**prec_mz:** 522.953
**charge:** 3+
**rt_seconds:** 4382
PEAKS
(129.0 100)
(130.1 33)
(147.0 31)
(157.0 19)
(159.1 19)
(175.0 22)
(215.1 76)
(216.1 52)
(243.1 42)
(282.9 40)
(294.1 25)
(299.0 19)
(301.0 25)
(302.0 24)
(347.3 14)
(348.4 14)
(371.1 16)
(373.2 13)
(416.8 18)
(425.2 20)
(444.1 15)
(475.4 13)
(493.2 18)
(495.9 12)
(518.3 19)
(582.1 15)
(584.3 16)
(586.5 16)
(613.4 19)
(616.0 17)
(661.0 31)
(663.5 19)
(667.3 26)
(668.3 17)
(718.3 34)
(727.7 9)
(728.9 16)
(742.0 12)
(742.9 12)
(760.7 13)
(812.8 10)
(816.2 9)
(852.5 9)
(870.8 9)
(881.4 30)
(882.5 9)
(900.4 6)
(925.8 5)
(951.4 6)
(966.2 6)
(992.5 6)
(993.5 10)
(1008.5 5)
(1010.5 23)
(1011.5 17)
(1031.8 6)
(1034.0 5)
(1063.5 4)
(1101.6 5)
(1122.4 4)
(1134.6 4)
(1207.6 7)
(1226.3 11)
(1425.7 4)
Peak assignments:
147.0 → y1 +K
294.1 → y2 +F
425.2 → y3 +M
667.3 → y5 +LE
881.4 → y7 +TL
1010.5 → y8 +E
613.4 → y10 2+ +SK
727.7 → y12 2+ +EV
243.1 → b2 +LE
900.4 → b8
129.0 → y1-H2O
992.5 → y8-H2O
993.5 → y8-NH3
1207.6 → y10-H2O
718.3 → y12-H2O 2+
215.1 → a2
1011.5 → y8 13C
Likeliest peptide: LEVSKETLLEMFK
Match probability: 99%
Runners-up: none in contention
Chemical formula: C71H119N15O22S
Matched intensity: 41%
Cleavages seen: 9 of 12
Neutral mass: 1565.837 Da

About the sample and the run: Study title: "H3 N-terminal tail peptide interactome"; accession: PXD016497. Organism(s): Xenopus laevis. The sample: material: egg extract; extract: biotinylated H3.3 N-terminal tail peptide pull-down, streptavidin beads. Protease: trypsin. The measurements used Orbitrap Fusion as the mass spectrometer and HCD for fragmentation. Expect fragment mass errors of up to 0.5 m/z.